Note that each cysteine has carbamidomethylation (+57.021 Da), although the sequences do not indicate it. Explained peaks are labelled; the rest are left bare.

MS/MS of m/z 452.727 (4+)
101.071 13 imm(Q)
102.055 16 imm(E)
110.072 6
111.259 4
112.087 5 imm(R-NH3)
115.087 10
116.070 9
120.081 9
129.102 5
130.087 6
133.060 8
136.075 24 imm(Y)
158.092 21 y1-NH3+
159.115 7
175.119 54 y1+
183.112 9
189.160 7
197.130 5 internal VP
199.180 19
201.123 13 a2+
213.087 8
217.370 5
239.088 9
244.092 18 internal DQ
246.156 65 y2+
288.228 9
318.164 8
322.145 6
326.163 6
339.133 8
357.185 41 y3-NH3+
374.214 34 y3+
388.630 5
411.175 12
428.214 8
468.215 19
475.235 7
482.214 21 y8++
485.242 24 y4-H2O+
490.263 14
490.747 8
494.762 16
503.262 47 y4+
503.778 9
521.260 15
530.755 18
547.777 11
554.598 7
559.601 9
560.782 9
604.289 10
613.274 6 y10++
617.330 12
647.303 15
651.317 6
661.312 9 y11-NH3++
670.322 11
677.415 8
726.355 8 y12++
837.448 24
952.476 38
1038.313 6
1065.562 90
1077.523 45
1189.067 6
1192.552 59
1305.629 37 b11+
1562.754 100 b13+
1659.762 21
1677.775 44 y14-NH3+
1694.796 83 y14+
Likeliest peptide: LDQLIYVPLPDEQAR with a calcium ion in place of two protons (+37.947 Da); the site is not settled - 90%
Source protein: AAA family ATPase (DASC09_051780, A0AAV5QSQ0) | Position in protein: 650-664 | Precursor neutral mass: 1806.879 Da

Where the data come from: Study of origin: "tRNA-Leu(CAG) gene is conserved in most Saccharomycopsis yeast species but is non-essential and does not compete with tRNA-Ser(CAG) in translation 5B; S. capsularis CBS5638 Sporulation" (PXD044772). The origin of the sample is Saccharomycopsis capsularis. Proteolysis: trypsin. The spectra were recorded on Q Exactive. Where isotope peaks gave a fragment's charge, it was converted to its singly charged m/z.